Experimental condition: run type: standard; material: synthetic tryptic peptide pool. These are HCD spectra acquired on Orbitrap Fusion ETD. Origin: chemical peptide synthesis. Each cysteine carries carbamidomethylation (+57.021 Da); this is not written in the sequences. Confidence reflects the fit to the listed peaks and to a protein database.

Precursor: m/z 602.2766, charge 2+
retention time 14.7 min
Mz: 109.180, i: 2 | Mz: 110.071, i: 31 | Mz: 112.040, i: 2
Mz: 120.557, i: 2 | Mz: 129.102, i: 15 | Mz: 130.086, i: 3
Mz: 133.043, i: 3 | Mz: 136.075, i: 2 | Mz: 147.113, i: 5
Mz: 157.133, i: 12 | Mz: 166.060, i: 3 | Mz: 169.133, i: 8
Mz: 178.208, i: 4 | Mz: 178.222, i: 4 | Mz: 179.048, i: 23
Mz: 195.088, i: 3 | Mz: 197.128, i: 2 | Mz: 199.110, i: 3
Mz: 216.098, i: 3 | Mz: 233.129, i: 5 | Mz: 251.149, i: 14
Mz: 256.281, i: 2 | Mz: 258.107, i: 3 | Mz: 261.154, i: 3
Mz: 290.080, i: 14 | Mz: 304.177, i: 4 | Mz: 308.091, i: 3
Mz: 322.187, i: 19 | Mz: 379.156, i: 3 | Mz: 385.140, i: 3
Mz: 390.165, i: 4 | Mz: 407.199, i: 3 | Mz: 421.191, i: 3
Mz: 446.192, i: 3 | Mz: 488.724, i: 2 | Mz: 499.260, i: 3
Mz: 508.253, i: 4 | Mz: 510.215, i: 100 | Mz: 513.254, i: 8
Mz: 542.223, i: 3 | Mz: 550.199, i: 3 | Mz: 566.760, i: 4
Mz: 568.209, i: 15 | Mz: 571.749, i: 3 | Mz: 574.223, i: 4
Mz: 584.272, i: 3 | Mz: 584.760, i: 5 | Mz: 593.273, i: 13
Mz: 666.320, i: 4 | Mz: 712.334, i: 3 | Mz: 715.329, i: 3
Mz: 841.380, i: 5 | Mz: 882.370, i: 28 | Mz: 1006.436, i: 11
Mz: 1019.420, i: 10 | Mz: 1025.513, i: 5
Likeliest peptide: IHAGEKPYEC
Confidence: high, 99%
Other possibilities: none found
Chemical formula: C52H78N14O17S; Monoisotopic mass: 1202.5390 Da; Precursor error: -0.3 ppm; Share of listed intensity explained: 43%; Bond coverage: 6 of 9; Specificity: one end was not made by the enzyme; Order not shown by the fragments: I1-H2, G4-E5, P7-Y8
Peaks accounted for:
* 110.071 = H immonium
* 882.370 = y7
* 179.048 = y1
* 322.187 = b3
* 568.209 = y4
* 251.149 = b2
* 290.080 = y2-H2O
* 593.273 = prec-H2O^2
* 513.254 = b9^2
* 1025.513 = b9
* 304.177 = b3-H2O
* 508.253 = b5
* 390.165 = int PYE
* 308.091 = y2
* 133.043 = C(cam) immonium
* 258.107 = int AGE
* 550.199 = y4-H2O
* 136.075 = Y immonium